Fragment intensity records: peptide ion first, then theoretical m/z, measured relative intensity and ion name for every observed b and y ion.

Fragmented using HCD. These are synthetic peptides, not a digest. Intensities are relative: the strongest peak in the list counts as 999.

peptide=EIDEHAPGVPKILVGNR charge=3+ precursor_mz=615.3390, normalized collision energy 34
175.119;180[y1]  243.134;30[b2]  346.183;240[y3]  358.161;20[b3]  400.261;70[y7^2]  445.252;470[y4]  448.787;390[y8^2]  558.336;999[y5]
575.359;230[y11^2]  587.299;20[b11^2]  610.877;140[y12^2]  624.262;190[b5]  643.841;30[b12^2]  671.420;849[y6]  679.407;60[y13^2]  695.299;430[b6]
743.928;40[y14^2]  792.352;10[b7]  799.515;210[y7]  801.442;90[y15^2]  849.374;180[b8]  896.568;500[y8]  948.442;290[b9]  1052.657;40[y10]
1149.710;280[y11]  1173.590;20[b11]  1220.747;40[y12]

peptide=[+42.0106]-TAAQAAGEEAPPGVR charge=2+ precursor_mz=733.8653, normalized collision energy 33
175.119;110[y1]  215.103;140[b2]  274.187;10[y2]  286.140;529[b3]  331.209;10[y3]  414.198;320[b4]  428.262;70[y4]  485.235;609[b5]
525.314;999[y5]  556.273;140[b6]  596.352;250[y6]  613.294;70[b7]  725.394;200[y7]  742.337;10[b8]  854.437;90[y8]  911.458;509[y9]
982.495;420[y10]  1053.532;290[y11]  1181.591;70[y12]

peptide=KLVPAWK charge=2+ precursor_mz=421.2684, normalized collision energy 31
147.113;200[y1]  242.186;50[b2]  251.145;20[y4^2]  333.192;370[y2]  341.255;110[b3]  404.229;90[y3]  501.282;999[y4]  509.345;80[b5]
600.350;410[y5]  695.424;40[b6]  713.434;250[y6]

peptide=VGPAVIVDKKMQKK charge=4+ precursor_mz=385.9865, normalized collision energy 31
147.113;881[y1]  157.097;451[b2]  254.150;97[b3]  275.208;172[y2]  325.187;419[b4]  331.705;75[y5^2]  335.536;43[y8^3]  373.230;32[y9^3]
380.227;32[b11^3]  395.752;569[y6^2]  403.266;97[y3]  424.255;204[b5]  453.265;505[y7^2]  462.283;440[y12^3]  481.290;54[y13^3]  502.800;719[y8^2]
534.307;258[y4]  537.340;54[b6]  559.342;956[y9^2]  608.876;569[y10^2]  636.408;64[b7]  644.394;999[y11^2]  662.402;322[y5]  790.497;129[y6]
905.524;279[y7]  1004.592;150[y8]  1117.676;43[y9]

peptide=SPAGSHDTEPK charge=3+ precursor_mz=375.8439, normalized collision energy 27
147.113;166[y1]  185.092;166[b2]  244.166;999[y2]  363.674;212[y6^2]  407.190;91[y7^2]  435.701;378[y8^2]  441.683;45[b9^2]  471.220;969[y9^2]
474.256;182[y4]  519.746;393[y10^2]  589.283;136[y5]  726.342;61[y6]  870.395;91[y8]  941.432;91[y9]

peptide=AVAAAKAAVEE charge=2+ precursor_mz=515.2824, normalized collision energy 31
148.060;470[y1]  171.113;999[b2]  242.150;400[b3]  277.103;100[y2]  313.187;150[b4]  376.171;20[y3]  384.224;100[b5]  512.319;160[b6]
518.246;30[y5]  583.356;559[b7]  646.341;130[y6]  654.393;180[b8]  717.378;270[y7]  753.462;120[b9]  788.415;260[y8]  859.452;779[y9]
882.504;50[b10]  958.520;20[y10]

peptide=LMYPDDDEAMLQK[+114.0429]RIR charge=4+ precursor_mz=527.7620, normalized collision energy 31
175.119;180[y1]  245.132;280[b2]  272.172;20[y5^3]  288.203;30[y2]  343.725;20[y4^2]  407.754;60[y5^2]  408.195;80[b3]  464.296;529[y6^2]
505.248;20[b4]  529.816;609[y7^2]  565.335;999[y8^2]  567.618;380[y13^3]  620.275;10[b5]  621.972;40[y14^3]  629.856;480[y9^2]  687.370;280[y10^2]
744.883;340[y11^2]  802.396;559[y12^2]  814.501;10[y5]  850.329;20[b7]  850.923;370[y13^2]

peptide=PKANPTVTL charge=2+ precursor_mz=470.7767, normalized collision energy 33
132.102;539[y1]  226.155;140[b2]  233.150;999[y2]  254.648;10[b5^2]  297.192;40[b3]  305.171;130[b6^2]  354.706;70[b7^2]  405.229;50[b8^2]
411.235;210[b4]  508.288;30[b5]  530.318;40[y5]  609.336;200[b6]  708.404;519[b7]  809.452;130[b8]

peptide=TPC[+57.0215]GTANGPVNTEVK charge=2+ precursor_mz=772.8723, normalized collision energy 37
147.113;829[y1]  199.108;470[b2]  246.181;839[y2]  359.138;210[b3]  375.224;190[y3]  416.160;440[b4]  476.271;559[y4]  517.208;210[b5]
588.245;130[b6]  590.314;709[y5]  689.383;140[y6]  702.288;240[b7]  722.348;240[y14^2]  759.309;300[b8]  786.436;599[y7]  843.457;999[y8]
955.430;210[b10]  957.500;669[y9]  1028.537;519[y10]  1129.585;230[y11]  1186.606;639[y12]  1346.637;400[y13]

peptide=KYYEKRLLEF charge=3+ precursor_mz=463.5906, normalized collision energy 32
166.086;999[y1]  292.166;50[b2]  295.129;20[y2]  434.737;40[b6^2]  455.229;30[b3]  467.771;20[y7^2]  491.279;50[b7^2]  547.821;170[b8^2]
549.303;120[y8^2]  584.271;30[b4]  612.343;320[b9^2]  630.835;230[y9^2]  677.398;40[y5]  805.493;60[y6]  934.536;90[y7]  1097.599;40[y8]

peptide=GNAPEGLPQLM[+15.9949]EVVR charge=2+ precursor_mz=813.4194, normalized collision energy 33
172.072;160[b2]  175.119;60[y1]  243.109;80[b3]  274.187;30[y2]  373.256;20[y3]  494.268;140[y8^2]  502.298;20[y4]  526.226;20[b6]
639.310;100[b7]  649.334;40[y5]  692.369;230[y12^2]  727.887;40[y13^2]  762.418;40[y6]  890.476;30[y7]  987.529;999[y8]  1100.613;30[y9]
1157.635;120[y10]  1286.677;40[y11]  1383.730;100[y12]

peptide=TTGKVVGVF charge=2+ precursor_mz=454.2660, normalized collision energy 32
166.086;999[y1]  203.103;140[b2]  265.155;50[y2]  388.219;40[b4]  421.245;30[y4]  487.287;110[b5]  586.356;60[b6]  643.377;410[b7]
705.429;150[y7]  742.446;140[b8]  806.477;50[y8]

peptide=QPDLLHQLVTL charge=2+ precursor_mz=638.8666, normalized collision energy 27
132.102;184[y1]  233.150;999[y2]  332.218;71[y3]  341.146;31[b3]  416.719;41[b7^2]  473.261;51[b8^2]  522.795;92[b9^2]  573.319;51[b10^2]
945.515;71[b8]  1044.584;153[b9]